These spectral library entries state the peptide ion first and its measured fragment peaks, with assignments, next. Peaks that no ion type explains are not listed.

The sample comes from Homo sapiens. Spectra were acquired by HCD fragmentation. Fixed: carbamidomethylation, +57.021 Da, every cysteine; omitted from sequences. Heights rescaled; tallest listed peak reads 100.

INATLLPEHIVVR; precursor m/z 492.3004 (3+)
1) 110.0726 = 10 imm H
2) 158.0929 = 7 y1-NH3
3) 173.0931 = 2 internal AT
4) 175.1202 = 9 y1
5) 186.0884 = 3 internal NA
6) 187.1454 = 11 internal TL-CO
7) 200.1404 = 3 a2
8) 211.1096 = 4 b2-NH3
9) 215.1404 = 14 internal TL
10) 228.1357 = 17 b2
11) 268.1669 = 20 internal ATL-H2O
12) 269.1259 = 10 internal NAT-H2O
13) 286.1782 = 5 internal ATL
14) 287.1358 = 4 internal NAT
15) 299.1735 = 2 b3
16) 312.2044 = 13 y5^2+
17) 364.1626 = 3 internal PEH
18) 373.2564 = 9 y3
19) 382.2135 = 11 b4-H2O
20) 383.2016 = 3 b4-NH3
21) 400.2230 = 3 b4
22) 425.2537 = 46 y7^2+
23) 481.7946 = 10 y8^2+
24) 486.3420 = 7 y4
25) 588.8640 = 3 y10^2+
26) 623.4034 = 16 y5
27) 752.4440 = 8 y6
28) 832.4691 = 3 y7-NH3
29) 849.4991 = 100 y7
30) 962.5901 = 11 y8
31) 1075.6725 = 4 y9
Estimated probability: 99%

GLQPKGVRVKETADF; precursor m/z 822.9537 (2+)
1) 101.0705 = 29 imm Q
2) 143.1175 = 20 a2
3) 166.0858 = 3 y1
4) 171.1122 = 20 b2
5) 226.1540 = 21 internal PK
6) 271.1728 = 4 a3
7) 281.1107 = 4 y2
8) 299.1699 = 21 b3
9) 582.2438 = 4 y5
10) 587.8503 = 4 b11-H2O^2+
11) 596.8624 = 10 b11^2+
12) 647.3854 = 7 b12^2+
13) 664.8704 = 7 y12-H2O^2+
14) 673.8730 = 98 y12^2+
15) 682.9008 = 34 b13^2+
16) 728.8986 = 18 y13-H2O^2+
17) 729.3918 = 32 y13-NH3^2+
18) 731.8986 = 4 b14-NH3^2+
19) 737.9006 = 13 y13^2+
20) 740.4139 = 72 b14^2+
21) 813.9496 = 24 prec-H2O^2+
22) 814.4438 = 39 prec-NH3^2+
23) 965.5024 = 6 y8
24) 1063.6655 = 10 b10
25) 1121.5883 = 21 y10
26) 1192.7152 = 6 b11
27) 1249.6768 = 6 y11
28) 1328.7122 = 5 y12-H2O
29) 1329.7096 = 6 y12-NH3
30) 1346.7378 = 100 y12
Estimated probability: 99%

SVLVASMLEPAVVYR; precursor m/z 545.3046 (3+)
1) 136.0760 = 28 imm Y
2) 143.1184 = 6 internal VA-CO
3) 158.0931 = 2 y1-NH3
4) 159.1132 = 52 a2
5) 169.0976 = 23 b2-H2O
6) 171.1132 = 2 internal VA
7) 175.1193 = 15 y1
8) 185.1653 = 11 internal VL-CO
9) 187.1082 = 27 b2
10) 191.0841 = 1 internal SM-CO
11) 199.1087 = 9 internal EP-CO
12) 213.1601 = 9 internal VL
13) 215.1399 = 4 internal LE-CO
14) 217.1371 = 5 internal ML-CO
15) 219.0809 = 2 internal SM
16) 227.1029 = 14 internal EP
17) 240.1344 = 5 internal VAS-H2O
18) 243.1336 = 8 internal LE
19) 245.1323 = 2 internal ML
20) 258.1461 = 2 internal VAS
21) 268.1665 = 11 internal PAV
22) 272.1070 = 5 internal ASM-H2O
23) 282.1812 = 4 b3-H2O
24) 290.1173 = 2 internal ASM
25) 300.1920 = 19 b3
26) 314.1530 = 4 internal SML-H2O
27) 321.1575 = 6 y2-NH3
28) 332.1640 = 4 internal SML
29) 338.1810 = 8 y2
30) 352.7091 = 18 y6^2+
31) 381.2496 = 3 b4-H2O
32) 399.2619 = 4 b4
33) 437.2509 = 29 y3
34) 452.2896 = 4 b5-H2O
35) 536.3210 = 42 y4
36) 539.3232 = 6 b6-H2O
37) 607.3570 = 34 y5
38) 670.3629 = 5 b7-H2O
39) 687.3871 = 2 y6-NH3
40) 688.3781 = 3 b7
41) 704.4104 = 100 y6
42) 765.4241 = 3 y14-NH3^2+
43) 815.4454 = 3 y7-H2O
44) 833.4532 = 11 y7
45) 946.5355 = 8 y8
Estimated probability: 99%

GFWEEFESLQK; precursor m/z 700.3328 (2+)
1) 120.0813 = 20 imm F
2) 129.1027 = 4 y1-H2O
3) 130.0866 = 4 y1-NH3
4) 147.1132 = 10 y1
5) 159.0921 = 100 imm W
6) 173.1288 = 2 internal SL-CO
7) 177.1027 = 30 a2
8) 187.0869 = 8 b2-H2O
9) 201.1242 = 2 internal SL
10) 205.0978 = 9 b2
11) 242.1503 = 2 internal LQ
12) 249.1241 = 1 internal EF-CO
13) 257.1616 = 7 y2-H2O
14) 258.1447 = 11 y2-NH3
15) 275.1720 = 12 y2
16) 277.1188 = 4 internal EF
17) 288.1350 = 6 internal WE-CO
18) 306.1613 = 2 internal FW-CO
19) 316.1301 = 19 internal WE
20) 329.1816 = 2 internal SLQ
21) 334.1554 = 3 internal FW
22) 364.1516 = 2 internal FES
23) 373.1669 = 3 b3-H2O
24) 388.1516 = 3 internal EEF-H2O
25) 388.2561 = 8 y3
26) 391.1771 = 11 b3
27) 406.1614 = 3 internal EEF
28) 445.1725 = 7 internal WEE
29) 475.2885 = 27 y4
30) 492.2267 = 2 a4
31) 493.1975 = 1 internal EFES
32) 502.2072 = 2 b4-H2O
33) 520.2210 = 5 b4
34) 535.2058 = 1 internal EEFE
35) 586.3207 = 3 y5-H2O
36) 589.2792 = 2 y9-H2O^2+
37) 589.7731 = 9 y9-NH3^2+
38) 592.2385 = 2 internal FWEE
39) 598.2896 = 2 y9^2+
40) 604.3304 = 17 y5
41) 621.2714 = 1 a5
42) 631.2493 = 2 b5-H2O
43) 649.2646 = 3 b5
44) 691.3256 = 1 prec-H2O^2+
45) 734.3705 = 2 y6-NH3
46) 751.4005 = 35 y6
47) 778.3208 = 1 b6-H2O
48) 796.3329 = 1 b6
49) 862.4337 = 9 y7-H2O
50) 880.4429 = 48 y7
51) 991.4745 = 11 y8-H2O
52) 1009.4863 = 46 y8
53) 1178.5458 = 2 y9-NH3
54) 1195.5658 = 16 y9
Estimated probability: 99%

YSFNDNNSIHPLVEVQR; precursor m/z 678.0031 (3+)
1) 110.0719 = 11 imm H
2) 120.0813 = 49 imm F
3) 136.0761 = 80 imm Y
4) 175.1188 = 7 y1
5) 183.1494 = 3 internal PL-CO
6) 207.1133 = 15 internal SF-CO
7) 211.1445 = 3 internal PL
8) 217.0977 = 4 internal SF-H2O
9) 223.1082 = 35 a2
10) 230.0779 = 4 internal ND
11) 233.0925 = 8 b2-H2O
12) 234.1236 = 2 internal FN-CO
13) 235.1063 = 2 internal SF
14) 251.1031 = 21 b2
15) 251.1503 = 1 internal IH
16) 262.1190 = 5 internal FN
17) 303.1783 = 4 y2
18) 316.1263 = 1 internal NNS
19) 320.1715 = 1 internal SIH-H2O
20) 338.1841 = 1 internal SIH
21) 344.1201 = 1 internal NDN
22) 377.1447 = 3 internal FND
23) 380.1607 = 7 b3-H2O
24) 402.2477 = 9 y3
25) 420.7509 = 11 y7^2+
26) 452.2264 = 1 internal NSIH
27) 458.1625 = 1 internal NDNN
28) 480.2776 = 5 y8-H2O^2+
29) 489.2815 = 12 y8^2+
30) 531.2896 = 15 y4
31) 589.3437 = 3 y10^2+
32) 630.3600 = 11 y5
33) 637.8535 = 3 y11-NH3^2+
34) 646.3607 = 7 y11^2+
35) 646.8622 = 7 y11^2+ iso1
36) 694.8705 = 4 y12-NH3^2+
37) 695.3740 = 5 y12-NH3^2+ iso1
38) 703.3829 = 16 y12^2+
39) 703.8835 = 18 y12^2+ iso1
40) 743.4491 = 5 y6
41) 752.3893 = 5 y13-NH3^2+
42) 760.8961 = 20 y13^2+
43) 761.3987 = 28 y13^2+ iso1
44) 809.4037 = 14 y14-NH3^2+
45) 817.9180 = 26 y14^2+
46) 818.4194 = 46 y14^2+ iso1
47) 840.4956 = 100 y7
48) 882.9421 = 8 y15-NH3^2+
49) 883.4427 = 10 y15-NH3^2+ iso1
50) 891.4532 = 20 y15^2+
51) 891.9534 = 41 y15^2+ iso1
52) 925.9570 = 3 y16-H2O^2+
53) 934.9693 = 13 y16^2+
54) 977.5542 = 41 y8
55) 1090.6362 = 6 y9
56) 1177.6736 = 5 y10
Estimated probability: 99%